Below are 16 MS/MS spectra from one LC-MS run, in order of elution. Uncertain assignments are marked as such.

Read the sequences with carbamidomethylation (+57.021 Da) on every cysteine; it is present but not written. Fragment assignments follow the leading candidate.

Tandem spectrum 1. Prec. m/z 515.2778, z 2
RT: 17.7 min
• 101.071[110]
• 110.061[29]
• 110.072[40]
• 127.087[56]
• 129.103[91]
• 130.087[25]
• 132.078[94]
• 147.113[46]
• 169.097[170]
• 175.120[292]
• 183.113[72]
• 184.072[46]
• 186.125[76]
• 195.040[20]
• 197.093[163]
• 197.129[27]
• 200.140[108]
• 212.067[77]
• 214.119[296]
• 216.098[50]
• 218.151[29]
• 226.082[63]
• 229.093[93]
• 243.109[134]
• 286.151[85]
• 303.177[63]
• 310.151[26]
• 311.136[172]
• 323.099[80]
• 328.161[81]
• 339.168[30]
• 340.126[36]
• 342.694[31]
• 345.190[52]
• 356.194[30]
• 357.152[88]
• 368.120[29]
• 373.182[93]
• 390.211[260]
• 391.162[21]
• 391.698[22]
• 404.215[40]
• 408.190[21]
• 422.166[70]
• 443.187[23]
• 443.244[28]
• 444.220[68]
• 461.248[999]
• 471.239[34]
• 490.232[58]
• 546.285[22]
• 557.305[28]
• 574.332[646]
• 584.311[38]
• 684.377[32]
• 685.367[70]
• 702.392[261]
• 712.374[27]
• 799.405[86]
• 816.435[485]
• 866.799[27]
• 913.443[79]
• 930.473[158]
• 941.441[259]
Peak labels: 175.12 -> y1, 303.18 -> y2, 390.21 -> y3, 461.25 -> y4, 574.33 -> y5, 702.39 -> y6, 816.44 -> y7, 930.47 -> y8, 214.12 -> b2, 328.16 -> b3, 286.15 -> y2-17, 373.18 -> y3-17, 444.22 -> y4-17, 557.31 -> y5-17, 684.38 -> y6-18, 685.37 -> y6-17, 342.69 -> y6-18^2+, 799.41 -> y7-17, 913.44 -> y8-17, 197.09 -> b2-17, 310.15 -> b3-18, 311.14 -> b3-17, 186.13 -> a2, 216.10 -> internal SQ, 229.09 -> internal NN, 243.11 -> internal NQ, 356.19 -> internal NQI, 357.15 -> internal NNQ, 101.07 -> Q immonium
Proposed sequence: VNNQIASQR
Match confidence: high, 99%
Alternative assignments: none in contention
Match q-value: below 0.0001

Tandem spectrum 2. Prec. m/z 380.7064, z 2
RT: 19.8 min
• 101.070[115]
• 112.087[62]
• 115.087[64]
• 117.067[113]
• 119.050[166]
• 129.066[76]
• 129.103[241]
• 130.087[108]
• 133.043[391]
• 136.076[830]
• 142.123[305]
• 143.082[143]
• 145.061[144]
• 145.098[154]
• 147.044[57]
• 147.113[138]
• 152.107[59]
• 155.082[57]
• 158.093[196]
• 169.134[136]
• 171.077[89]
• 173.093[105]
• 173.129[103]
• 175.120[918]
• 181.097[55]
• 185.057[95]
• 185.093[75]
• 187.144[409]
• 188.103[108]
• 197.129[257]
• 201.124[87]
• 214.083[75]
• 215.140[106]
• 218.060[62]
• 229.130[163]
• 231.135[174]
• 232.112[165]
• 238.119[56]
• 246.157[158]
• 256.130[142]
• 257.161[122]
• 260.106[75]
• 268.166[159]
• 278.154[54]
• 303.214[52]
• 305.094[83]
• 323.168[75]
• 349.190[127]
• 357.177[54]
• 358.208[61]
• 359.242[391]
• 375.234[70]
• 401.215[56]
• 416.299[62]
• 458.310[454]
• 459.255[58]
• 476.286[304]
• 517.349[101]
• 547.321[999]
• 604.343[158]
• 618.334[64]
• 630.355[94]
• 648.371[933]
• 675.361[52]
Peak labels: 147.11 -> y1, 278.15 -> y2, 349.19 -> y3, 129.10 -> y1-18, 130.09 -> y1-17, 188.10 -> a2
Proposed sequence: NTPVAMK
Match confidence: fairly high, 85%
Alternative assignments: none in contention
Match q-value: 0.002
Probably mixed in: SGCVIAR (2+), giving 145.06 -> b2, 175.12 -> y1, 246.16 -> y2, 305.09 -> b3, 359.24 -> y3, 458.31 -> y4, 675.36 -> y6

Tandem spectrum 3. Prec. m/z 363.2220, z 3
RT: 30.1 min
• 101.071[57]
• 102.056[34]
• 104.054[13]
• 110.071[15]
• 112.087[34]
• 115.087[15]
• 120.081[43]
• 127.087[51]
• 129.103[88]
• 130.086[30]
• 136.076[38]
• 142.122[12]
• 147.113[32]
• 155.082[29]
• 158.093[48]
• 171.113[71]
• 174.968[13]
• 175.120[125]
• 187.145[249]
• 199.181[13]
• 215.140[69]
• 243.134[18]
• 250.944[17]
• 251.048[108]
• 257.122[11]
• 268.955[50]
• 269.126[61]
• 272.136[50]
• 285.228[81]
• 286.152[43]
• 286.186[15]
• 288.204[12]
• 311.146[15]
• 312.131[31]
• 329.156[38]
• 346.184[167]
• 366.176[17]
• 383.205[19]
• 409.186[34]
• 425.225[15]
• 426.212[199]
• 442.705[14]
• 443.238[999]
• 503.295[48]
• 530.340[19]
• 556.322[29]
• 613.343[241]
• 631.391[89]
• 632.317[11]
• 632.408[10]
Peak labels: 147.11 -> y1, 530.34 -> y4, 631.39 -> y5, 215.14 -> b2, 129.10 -> y1-18, 130.09 -> y1-17, 286.19 -> y2-17, 187.15 -> a2, 102.06 -> E immonium, 112.09 -> R-17 immonium
Proposed sequence: TLLETNLRK
Match confidence: medium, 75%
Alternative assignments: TLIETVQRK - very low, 15%
Probably mixed in: LGLPGNR (2+), giving 171.11 -> b2, 175.12 -> y1, 346.18 -> y3, 443.24 -> y4, 556.32 -> y5, 613.34 -> y6

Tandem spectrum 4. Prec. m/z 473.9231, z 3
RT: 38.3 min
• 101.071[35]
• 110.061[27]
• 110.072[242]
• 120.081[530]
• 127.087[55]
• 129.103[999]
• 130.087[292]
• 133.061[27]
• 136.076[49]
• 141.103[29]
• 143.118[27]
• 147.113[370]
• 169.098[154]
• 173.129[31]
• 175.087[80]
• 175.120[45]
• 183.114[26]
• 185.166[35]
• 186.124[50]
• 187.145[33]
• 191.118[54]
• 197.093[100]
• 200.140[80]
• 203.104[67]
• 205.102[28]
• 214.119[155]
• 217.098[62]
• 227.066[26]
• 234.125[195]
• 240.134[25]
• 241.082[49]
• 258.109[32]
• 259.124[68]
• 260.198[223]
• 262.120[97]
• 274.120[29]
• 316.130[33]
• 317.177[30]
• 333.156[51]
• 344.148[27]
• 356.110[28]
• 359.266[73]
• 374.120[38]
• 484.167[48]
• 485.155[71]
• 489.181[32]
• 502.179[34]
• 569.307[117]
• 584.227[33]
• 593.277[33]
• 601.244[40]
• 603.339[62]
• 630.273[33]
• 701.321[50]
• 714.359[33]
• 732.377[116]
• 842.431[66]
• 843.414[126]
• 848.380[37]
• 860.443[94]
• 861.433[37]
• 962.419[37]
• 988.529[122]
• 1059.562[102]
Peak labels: 147.11 -> y1, 260.20 -> y2, 359.27 -> y3, 603.34 -> y5, 732.38 -> y6, 860.44 -> y7, 988.53 -> y8, 1059.56 -> y9, 214.12 -> b2, 129.10 -> y1-18, 130.09 -> y1-17, 714.36 -> y6-18, 842.43 -> y7-18, 843.41 -> y7-17, 197.09 -> b2-17, 186.12 -> a2, 200.14 -> internal AK, 234.13 -> internal NF-28, 258.11 -> internal QE, 262.12 -> internal NF, 333.16 -> internal NFA, 344.15 -> internal EDV, 356.11 -> internal EED-18, 374.12 -> internal EED, 502.18 -> internal QEED, 101.07 -> Q immonium, 120.08 -> F immonium
Proposed sequence: VNFAKQEEDVLK
Match confidence: high, 99%
Alternative assignments: none in contention
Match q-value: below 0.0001

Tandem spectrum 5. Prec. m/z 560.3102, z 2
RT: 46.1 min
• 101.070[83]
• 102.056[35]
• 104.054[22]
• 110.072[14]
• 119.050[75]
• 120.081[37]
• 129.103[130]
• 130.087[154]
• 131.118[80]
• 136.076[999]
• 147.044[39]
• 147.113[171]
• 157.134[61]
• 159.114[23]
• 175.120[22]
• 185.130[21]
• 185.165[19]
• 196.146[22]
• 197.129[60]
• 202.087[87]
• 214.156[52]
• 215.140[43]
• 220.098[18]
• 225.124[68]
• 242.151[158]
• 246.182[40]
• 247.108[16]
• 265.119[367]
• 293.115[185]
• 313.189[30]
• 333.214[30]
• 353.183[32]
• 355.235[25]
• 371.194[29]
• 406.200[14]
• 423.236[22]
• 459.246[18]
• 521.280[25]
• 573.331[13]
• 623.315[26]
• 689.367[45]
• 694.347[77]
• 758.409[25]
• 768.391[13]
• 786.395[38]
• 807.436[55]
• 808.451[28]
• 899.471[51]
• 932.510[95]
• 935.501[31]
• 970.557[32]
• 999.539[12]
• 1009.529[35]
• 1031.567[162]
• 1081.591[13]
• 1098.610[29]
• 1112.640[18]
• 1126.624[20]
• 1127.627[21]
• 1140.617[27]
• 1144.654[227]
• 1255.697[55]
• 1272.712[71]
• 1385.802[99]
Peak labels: 175.12 -> y1, 423.24 -> y3, 623.32 -> y5, 694.35 -> y6, 807.44 -> y7, 935.50 -> y8, 185.13 -> b2, 313.19 -> b3, 459.25 -> y8-18^2+, 1031.57 -> y9-17, 157.13 -> a2, 101.07 -> Q immonium, 102.06 -> E immonium, 120.08 -> F immonium
Proposed sequence: AIQLAAETFR
Match confidence: fairly high, 90%
Alternative assignments: none in contention
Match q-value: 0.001
Probably mixed in: YELQLVSRPAGMSVK (3+), giving 147.11 -> y1, 246.18 -> y2, 293.12 -> b2, 333.21 -> y3, 406.20 -> b3, 521.28 -> y5, 689.37 -> y7, 1144.65 -> y11, 1272.71 -> y12, 1385.80 -> y13

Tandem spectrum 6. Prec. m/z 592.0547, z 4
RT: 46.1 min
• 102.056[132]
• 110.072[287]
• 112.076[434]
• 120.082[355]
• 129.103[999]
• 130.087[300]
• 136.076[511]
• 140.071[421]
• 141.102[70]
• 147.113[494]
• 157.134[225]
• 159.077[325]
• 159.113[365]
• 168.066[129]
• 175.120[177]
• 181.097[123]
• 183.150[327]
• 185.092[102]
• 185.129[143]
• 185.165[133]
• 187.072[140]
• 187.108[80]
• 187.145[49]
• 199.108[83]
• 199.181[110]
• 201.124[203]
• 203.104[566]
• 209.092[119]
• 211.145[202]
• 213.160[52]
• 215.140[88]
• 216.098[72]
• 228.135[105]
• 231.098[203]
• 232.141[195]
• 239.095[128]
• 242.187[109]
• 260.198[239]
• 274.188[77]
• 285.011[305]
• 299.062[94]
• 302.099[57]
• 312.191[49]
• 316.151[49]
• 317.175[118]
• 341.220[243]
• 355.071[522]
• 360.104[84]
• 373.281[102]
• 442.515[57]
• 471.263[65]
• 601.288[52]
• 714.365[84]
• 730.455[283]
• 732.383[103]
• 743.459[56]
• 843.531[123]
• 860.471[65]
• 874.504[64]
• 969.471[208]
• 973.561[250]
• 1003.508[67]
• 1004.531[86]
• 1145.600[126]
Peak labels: 147.11 -> y1, 260.20 -> y2, 373.28 -> y3, 187.15 -> y3^2+, 732.38 -> y6, 860.47 -> y7, 973.56 -> y8, 1145.60 -> y10, 231.10 -> b2, 129.10 -> y1-18, 130.09 -> y1-17, 242.19 -> y2-18, 714.37 -> y6-18, 203.10 -> a2, 316.15 -> internal ESV, 360.10 -> internal DED, 102.06 -> E immonium, 136.08 -> Y immonium
Proposed sequence: TESVNNGKNYIGDIKDEDLLK
Match confidence: fairly high, 90%
Alternative assignments: none in contention
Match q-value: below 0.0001

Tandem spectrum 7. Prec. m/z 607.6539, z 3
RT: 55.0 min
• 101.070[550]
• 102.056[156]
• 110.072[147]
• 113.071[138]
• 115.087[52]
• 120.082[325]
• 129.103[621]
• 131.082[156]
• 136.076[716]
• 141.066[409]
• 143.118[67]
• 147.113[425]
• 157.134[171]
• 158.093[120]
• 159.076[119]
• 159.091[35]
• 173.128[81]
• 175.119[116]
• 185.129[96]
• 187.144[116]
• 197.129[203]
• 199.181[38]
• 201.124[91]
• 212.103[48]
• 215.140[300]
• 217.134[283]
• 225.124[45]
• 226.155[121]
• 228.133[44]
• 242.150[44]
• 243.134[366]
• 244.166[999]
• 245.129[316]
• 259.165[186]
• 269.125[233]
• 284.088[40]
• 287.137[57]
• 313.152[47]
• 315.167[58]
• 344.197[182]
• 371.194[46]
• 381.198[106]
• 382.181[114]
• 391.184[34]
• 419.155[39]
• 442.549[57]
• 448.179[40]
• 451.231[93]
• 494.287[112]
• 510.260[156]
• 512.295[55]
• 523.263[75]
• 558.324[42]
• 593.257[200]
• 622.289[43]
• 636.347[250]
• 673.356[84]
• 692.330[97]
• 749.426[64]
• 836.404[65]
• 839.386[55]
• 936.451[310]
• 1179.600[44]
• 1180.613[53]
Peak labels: 147.11 -> y1, 244.17 -> y2, 558.32 -> y5, 673.36 -> y6, 836.40 -> y7, 1179.60 -> y10, 159.08 -> b2, 287.14 -> b3, 129.10 -> y1-18, 226.16 -> y2-18, 141.07 -> b2-18, 269.13 -> b3-18, 131.08 -> a2, 315.17 -> internal DKA, 344.20 -> internal PFV, 371.19 -> internal QLE, 622.29 -> internal PFVYD, 101.07 -> Q immonium, 102.06 -> E immonium, 120.08 -> F immonium, 136.08 -> Y immonium, 1180.61 -> y10 iso1
Proposed sequence: GTQLEIPFVYDKADPK
Match confidence: high, 99%
Alternative assignments: none in contention
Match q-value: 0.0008

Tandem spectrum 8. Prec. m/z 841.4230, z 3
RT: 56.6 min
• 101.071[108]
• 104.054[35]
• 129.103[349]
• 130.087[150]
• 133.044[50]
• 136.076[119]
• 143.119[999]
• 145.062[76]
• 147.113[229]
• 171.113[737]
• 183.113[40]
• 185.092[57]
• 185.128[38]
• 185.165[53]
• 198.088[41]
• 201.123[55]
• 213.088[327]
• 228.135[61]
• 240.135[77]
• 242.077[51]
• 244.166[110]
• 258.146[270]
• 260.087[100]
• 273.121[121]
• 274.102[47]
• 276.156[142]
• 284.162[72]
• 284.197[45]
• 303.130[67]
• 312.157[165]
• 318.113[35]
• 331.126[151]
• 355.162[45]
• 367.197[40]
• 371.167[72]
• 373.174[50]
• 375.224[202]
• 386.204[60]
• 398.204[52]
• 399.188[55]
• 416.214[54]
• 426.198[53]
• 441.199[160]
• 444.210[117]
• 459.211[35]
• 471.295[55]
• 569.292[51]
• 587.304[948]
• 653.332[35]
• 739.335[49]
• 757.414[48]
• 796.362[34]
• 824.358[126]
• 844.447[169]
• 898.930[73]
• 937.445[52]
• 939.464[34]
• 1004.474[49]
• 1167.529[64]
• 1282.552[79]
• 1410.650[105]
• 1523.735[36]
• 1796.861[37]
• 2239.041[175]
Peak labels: 147.11 -> y1, 276.16 -> y2, 375.22 -> y3, 587.30 -> y5, 757.41 -> y7, 844.45 -> y8, 1004.47 -> y9, 1167.53 -> y10, 1282.55 -> y11, 1410.65 -> y12, 1523.74 -> y13, 2239.04 -> y21, 171.11 -> b2, 284.20 -> b3, 129.10 -> y1-18, 130.09 -> y1-17, 258.15 -> y2-18, 569.29 -> y5-18, 143.12 -> a2, 145.06 -> internal GS, 183.11 -> internal LS-18, 185.09 -> internal PD-28, 185.13 -> internal AL, 201.12 -> internal LS, 213.09 -> internal PD, 242.08 -> internal GSD-18, 260.09 -> internal GSD, 273.12 -> internal SGQ, 274.10 -> internal SDA, 312.16 -> internal PDV, 331.13 -> internal GSDA, 373.17 -> internal IGSD, 386.20 -> internal LSGQ, 441.20 -> internal PDVE, 101.07 -> Q immonium, 133.04 -> C(cam) immonium, 136.08 -> Y immonium
Proposed sequence: AVIGSDALSGQIKDYCSGLPDVEK
Match confidence: high, 99%
Alternative assignments: none in contention
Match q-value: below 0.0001

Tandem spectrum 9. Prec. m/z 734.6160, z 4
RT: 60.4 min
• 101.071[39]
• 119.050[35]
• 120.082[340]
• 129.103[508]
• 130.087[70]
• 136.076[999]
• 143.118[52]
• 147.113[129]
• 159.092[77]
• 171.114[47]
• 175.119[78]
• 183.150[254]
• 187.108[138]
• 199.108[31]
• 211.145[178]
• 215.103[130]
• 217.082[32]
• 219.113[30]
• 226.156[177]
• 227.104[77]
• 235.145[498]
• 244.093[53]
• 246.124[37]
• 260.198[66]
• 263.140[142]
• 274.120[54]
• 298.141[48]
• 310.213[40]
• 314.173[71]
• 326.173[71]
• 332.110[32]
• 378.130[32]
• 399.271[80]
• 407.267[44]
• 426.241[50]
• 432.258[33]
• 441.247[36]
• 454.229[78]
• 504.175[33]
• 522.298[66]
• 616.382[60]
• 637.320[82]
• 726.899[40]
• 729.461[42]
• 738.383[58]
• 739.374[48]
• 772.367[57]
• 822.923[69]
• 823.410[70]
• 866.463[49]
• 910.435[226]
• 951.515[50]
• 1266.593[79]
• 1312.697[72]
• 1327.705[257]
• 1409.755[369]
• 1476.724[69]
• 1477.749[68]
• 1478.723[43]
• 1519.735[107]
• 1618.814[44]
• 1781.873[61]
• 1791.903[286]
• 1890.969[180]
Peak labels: 147.11 -> y1, 260.20 -> y2, 407.27 -> y3, 522.30 -> y4, 637.32 -> y5, 823.41 -> y6, 910.44 -> y7, 1266.59 -> y10, 1476.72 -> y12, 263.14 -> b2, 129.10 -> y1-18, 130.09 -> y1-17, 235.15 -> a2, 298.14 -> internal PEA, 326.17 -> internal PID, 332.11 -> internal TDD, 378.13 -> internal DDF, 441.25 -> internal PKTN, 454.23 -> internal PIDQ, 504.18 -> internal SWDD, 101.07 -> Q immonium, 120.08 -> F immonium, 136.08 -> Y immonium, 159.09 -> W immonium
Proposed sequence: VYTDDPKTNPEAKPIDQISWDDFIK
Match confidence: fairly high, 90%
Alternative assignments: none in contention
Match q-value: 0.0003

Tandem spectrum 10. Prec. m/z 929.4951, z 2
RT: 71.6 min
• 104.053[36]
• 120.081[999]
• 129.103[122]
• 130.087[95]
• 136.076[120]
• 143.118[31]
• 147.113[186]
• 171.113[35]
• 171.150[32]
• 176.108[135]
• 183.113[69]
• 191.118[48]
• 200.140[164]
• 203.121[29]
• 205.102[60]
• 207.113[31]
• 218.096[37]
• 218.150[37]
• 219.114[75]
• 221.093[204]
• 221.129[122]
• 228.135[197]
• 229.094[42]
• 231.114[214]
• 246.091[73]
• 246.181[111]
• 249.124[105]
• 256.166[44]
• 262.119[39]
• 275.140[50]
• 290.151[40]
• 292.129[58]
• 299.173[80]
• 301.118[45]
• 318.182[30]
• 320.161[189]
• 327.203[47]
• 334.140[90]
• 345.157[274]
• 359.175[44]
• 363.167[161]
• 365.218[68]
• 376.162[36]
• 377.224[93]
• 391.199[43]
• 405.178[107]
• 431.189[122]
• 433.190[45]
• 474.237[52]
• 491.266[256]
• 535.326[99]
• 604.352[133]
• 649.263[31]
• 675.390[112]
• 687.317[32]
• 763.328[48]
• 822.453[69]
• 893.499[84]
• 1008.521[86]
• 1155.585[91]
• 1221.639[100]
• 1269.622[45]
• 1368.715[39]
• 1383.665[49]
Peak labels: 147.11 -> y1, 218.15 -> y2, 365.22 -> y3, 535.33 -> y5, 1221.64 -> y12, 1368.72 -> y13, 221.09 -> b2, 320.16 -> b3, 129.10 -> y1-18, 130.09 -> y1-17, 200.14 -> y2-18, 256.17 -> internal GVV, 292.13 -> internal FGS, 318.18 -> internal VAF, 327.20 -> internal GVVA, 120.08 -> F immonium, 136.08 -> Y immonium
Proposed sequence: YGVVAFGSSLDQVGLFAK
Match confidence: fairly high, 90%
Alternative assignments: none in contention
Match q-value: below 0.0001
Probably mixed in: FTNLNNFDAFAINMVK (2+), giving 246.18 -> y2, 249.12 -> b2, 363.17 -> b3, 377.22 -> y3, 491.27 -> y4, 604.35 -> y5, 675.39 -> y6, 822.45 -> y7, 1008.52 -> y9, 1155.59 -> y10, 1269.62 -> y11, 1383.67 -> y12

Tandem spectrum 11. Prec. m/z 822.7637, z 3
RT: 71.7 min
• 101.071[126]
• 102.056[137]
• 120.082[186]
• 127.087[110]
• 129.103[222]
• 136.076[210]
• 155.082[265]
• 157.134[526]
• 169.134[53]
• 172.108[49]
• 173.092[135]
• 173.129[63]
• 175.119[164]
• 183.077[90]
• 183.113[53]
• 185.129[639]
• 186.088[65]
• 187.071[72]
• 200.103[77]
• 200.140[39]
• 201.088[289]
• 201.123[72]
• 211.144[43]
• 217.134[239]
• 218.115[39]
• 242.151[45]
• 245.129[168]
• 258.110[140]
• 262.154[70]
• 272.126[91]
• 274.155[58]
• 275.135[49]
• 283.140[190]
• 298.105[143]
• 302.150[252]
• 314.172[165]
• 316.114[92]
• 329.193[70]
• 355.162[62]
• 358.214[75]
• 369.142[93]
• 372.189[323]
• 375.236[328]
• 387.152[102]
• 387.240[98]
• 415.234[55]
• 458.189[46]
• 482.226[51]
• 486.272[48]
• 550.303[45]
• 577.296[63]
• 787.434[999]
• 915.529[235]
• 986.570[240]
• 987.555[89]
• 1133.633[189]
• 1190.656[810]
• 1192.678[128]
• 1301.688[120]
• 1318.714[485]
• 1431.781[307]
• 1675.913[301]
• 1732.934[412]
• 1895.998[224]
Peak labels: 175.12 -> y1, 262.15 -> y2, 375.24 -> y3, 577.30 -> y5, 787.43 -> y7, 915.53 -> y8, 986.57 -> y9, 1133.63 -> y10, 1190.66 -> y11, 1318.71 -> y12, 1675.91 -> y15, 1732.93 -> y16, 1896.00 -> y17, 185.13 -> b2, 314.17 -> b3, 1301.69 -> y12-17, 482.23 -> b5-18, 157.13 -> a2, 127.09 -> internal GP-28, 155.08 -> internal GP, 173.09 -> internal AE-28, 173.13 -> internal LS-28, 183.08 -> internal AE-18, 183.11 -> internal LS-18, 186.09 -> internal QG, 187.07 -> internal AD, 200.14 -> internal AK, 201.09 -> internal AE, 201.12 -> internal LS, 211.14 -> internal PL, 217.13 -> internal PF-28, 242.15 -> internal LQ, 245.13 -> internal PF, 258.11 -> internal ADA, 272.13 -> internal AEA, 298.11 -> internal EAD-18, 302.15 -> internal GPF, 316.11 -> internal EAD, 358.21 -> internal PFL, 387.15 -> internal AEAD, 415.23 -> internal GPFL, 486.27 -> internal PFLQ, 101.07 -> Q immonium, 102.06 -> E immonium, 120.08 -> F immonium, 136.08 -> Y immonium
Proposed sequence: LAEADAYGPFLQGFAKPLSDLSR
Match confidence: high, 99%
Alternative assignments: none in contention
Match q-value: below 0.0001

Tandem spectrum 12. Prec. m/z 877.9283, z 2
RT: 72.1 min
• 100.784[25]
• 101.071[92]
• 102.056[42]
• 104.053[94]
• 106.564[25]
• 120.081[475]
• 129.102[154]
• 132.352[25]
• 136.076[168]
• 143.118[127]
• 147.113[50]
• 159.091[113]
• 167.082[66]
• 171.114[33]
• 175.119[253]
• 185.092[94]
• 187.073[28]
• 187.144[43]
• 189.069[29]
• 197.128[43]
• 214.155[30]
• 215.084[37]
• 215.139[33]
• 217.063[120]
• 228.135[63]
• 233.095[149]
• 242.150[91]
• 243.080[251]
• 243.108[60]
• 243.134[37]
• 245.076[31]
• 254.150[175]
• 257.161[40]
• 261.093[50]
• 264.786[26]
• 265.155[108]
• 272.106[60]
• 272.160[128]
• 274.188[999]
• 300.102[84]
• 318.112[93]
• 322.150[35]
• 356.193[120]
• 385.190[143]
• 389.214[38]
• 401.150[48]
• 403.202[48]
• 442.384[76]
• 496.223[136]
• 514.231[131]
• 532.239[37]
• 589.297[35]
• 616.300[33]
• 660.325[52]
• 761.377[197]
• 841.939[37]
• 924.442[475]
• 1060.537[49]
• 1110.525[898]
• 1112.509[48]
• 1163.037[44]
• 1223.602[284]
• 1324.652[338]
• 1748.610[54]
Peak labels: 175.12 -> y1, 274.19 -> y2, 389.21 -> y3, 589.30 -> y5, 660.33 -> y6, 761.38 -> y7, 924.44 -> y8, 1110.53 -> y9, 1223.60 -> y10, 1324.65 -> y11, 261.09 -> b2, 318.11 -> b3, 532.24 -> b5, 257.16 -> y2-17, 243.08 -> b2-18, 300.10 -> b3-18, 514.23 -> b5-18, 102.06 -> a1, 233.10 -> a2, 143.12 -> internal GL-28, 171.11 -> internal GL, 187.14 -> internal LT-28, 189.07 -> internal MG, 197.13 -> internal LT-18, 215.14 -> internal LT, 245.08 -> internal ED, 254.15 -> internal GLT-18, 272.16 -> internal GLT, 403.20 -> internal MGLT, 104.05 -> M immonium, 136.08 -> Y immonium, 159.09 -> W immonium
Proposed sequence: EMGLTIWYTAAEDVR
Match confidence: high, 99%
Alternative assignments: none in contention
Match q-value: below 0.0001

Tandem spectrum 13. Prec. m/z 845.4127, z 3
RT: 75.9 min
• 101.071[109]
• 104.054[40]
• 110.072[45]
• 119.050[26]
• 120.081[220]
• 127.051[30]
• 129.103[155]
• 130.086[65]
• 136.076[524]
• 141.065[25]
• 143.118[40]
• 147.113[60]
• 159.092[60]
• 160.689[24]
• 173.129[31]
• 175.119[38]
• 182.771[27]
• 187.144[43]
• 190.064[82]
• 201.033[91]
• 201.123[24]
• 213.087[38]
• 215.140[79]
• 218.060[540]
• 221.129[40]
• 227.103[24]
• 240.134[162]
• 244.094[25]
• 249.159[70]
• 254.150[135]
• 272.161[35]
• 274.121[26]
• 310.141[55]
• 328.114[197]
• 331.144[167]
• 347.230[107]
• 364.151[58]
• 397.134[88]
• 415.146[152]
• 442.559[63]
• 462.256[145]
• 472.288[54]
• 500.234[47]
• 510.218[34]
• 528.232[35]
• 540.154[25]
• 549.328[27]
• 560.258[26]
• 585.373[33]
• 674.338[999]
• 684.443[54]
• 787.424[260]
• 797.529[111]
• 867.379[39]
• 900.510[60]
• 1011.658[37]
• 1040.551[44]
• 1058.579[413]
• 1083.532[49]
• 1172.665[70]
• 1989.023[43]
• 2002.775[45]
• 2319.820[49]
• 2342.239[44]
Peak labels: 147.11 -> y1, 347.23 -> y3, 462.26 -> y4, 674.34 -> y6, 787.42 -> y7, 900.51 -> y8, 1058.58 -> y10, 218.06 -> b2, 331.14 -> b3, 129.10 -> y1-18, 130.09 -> y1-17, 560.26 -> y5-17, 190.06 -> a2, 173.13 -> internal SL-28, 187.14 -> internal TL-28, 201.12 -> internal SL, 213.09 -> internal PD, 215.14 -> internal TL, 254.15 -> internal IGT-18, 272.16 -> internal IGT, 274.12 -> internal CI, 328.11 -> internal PDD, 364.15 -> internal TFD, 415.15 -> internal PDDS, 528.23 -> internal PDDSL, 120.08 -> F immonium, 136.08 -> Y immonium
Proposed sequence: GCIYTFDTAGNYIGTLLPDDSLK
Match confidence: fairly high, 90%
Alternative assignments: none in contention
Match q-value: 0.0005

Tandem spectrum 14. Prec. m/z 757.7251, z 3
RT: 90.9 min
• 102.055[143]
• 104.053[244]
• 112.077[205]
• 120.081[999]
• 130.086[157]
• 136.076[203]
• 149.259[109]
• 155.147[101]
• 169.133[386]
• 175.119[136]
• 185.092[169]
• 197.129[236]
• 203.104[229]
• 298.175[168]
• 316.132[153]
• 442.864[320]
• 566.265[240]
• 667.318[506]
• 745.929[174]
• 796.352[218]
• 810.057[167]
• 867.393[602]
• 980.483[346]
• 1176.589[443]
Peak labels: 175.12 -> y1, 566.27 -> y6, 667.32 -> y7, 796.35 -> y8, 867.39 -> y9, 980.48 -> y10, 1176.59 -> y12, 203.10 -> b2, 185.09 -> b2-18, 298.18 -> b3-18, 169.13 -> internal PV-28, 197.13 -> internal PV, 102.06 -> E immonium, 104.05 -> M immonium, 120.08 -> F immonium, 136.08 -> Y immonium
Proposed sequence: TTLMSILFGMPVIAETGGYGGR
Match confidence: fairly high, 90%
Alternative assignments: none in contention
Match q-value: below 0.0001

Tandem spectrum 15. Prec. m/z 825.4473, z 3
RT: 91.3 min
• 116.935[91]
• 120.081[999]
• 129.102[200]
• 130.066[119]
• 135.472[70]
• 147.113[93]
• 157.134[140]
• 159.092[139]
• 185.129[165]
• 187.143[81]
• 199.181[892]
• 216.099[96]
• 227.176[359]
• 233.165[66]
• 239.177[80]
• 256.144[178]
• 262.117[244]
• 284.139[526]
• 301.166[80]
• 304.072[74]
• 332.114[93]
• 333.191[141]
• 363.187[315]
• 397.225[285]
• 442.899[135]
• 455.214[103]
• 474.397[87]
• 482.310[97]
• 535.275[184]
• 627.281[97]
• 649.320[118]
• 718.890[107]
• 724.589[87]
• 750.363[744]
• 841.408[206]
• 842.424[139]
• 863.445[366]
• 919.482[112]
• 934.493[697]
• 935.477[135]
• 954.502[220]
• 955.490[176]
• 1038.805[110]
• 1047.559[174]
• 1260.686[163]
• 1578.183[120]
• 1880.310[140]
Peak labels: 147.11 -> y1, 363.19 -> y3, 535.28 -> y5, 649.32 -> y6, 750.36 -> y7, 863.45 -> y8, 934.49 -> y9, 1047.56 -> y10, 1260.69 -> y13, 227.18 -> b2, 841.41 -> b7, 954.50 -> b8, 129.10 -> y1-18, 130.07 -> y2-17^2+, 199.18 -> a2, 157.13 -> internal IA-28, 185.13 -> internal IA, 216.10 -> internal TN, 256.14 -> internal PW-28, 262.12 -> internal FGG, 284.14 -> internal PW, 397.23 -> internal PWL, 120.08 -> F immonium, 159.09 -> W immonium
Proposed sequence: IITDDPWLLFGGVIAITNTASEK
Match confidence: high, 99%
Alternative assignments: none in contention
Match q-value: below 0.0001

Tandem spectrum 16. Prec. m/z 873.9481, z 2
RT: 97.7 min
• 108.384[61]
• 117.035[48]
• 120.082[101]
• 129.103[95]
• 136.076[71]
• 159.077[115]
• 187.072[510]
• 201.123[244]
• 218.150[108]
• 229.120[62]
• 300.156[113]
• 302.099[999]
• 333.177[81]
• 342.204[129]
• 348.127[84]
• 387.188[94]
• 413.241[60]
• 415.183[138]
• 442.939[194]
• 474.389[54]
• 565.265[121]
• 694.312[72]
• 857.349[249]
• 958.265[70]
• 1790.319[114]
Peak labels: 218.15 -> y2, 333.18 -> y3, 565.27 -> y5, 694.31 -> y6, 187.07 -> b2, 302.10 -> b3, 415.18 -> b4, 129.10 -> y1-18, 201.12 -> y2-17, 159.08 -> a2, 387.19 -> a4, 229.12 -> internal DI, 300.16 -> internal ADI, 342.20 -> internal DII, 413.24 -> internal ADII
Proposed sequence: DADIIVEAILETMDAK
Match confidence: fairly high, 90%
Alternative assignments: none in contention
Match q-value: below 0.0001

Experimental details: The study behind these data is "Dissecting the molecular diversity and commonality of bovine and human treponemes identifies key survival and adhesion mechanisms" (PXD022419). Conditions of this sample: material: cell pellet. The proteins were cleaved with trypsin. Tandem mass spectra were obtained on Q Exactive.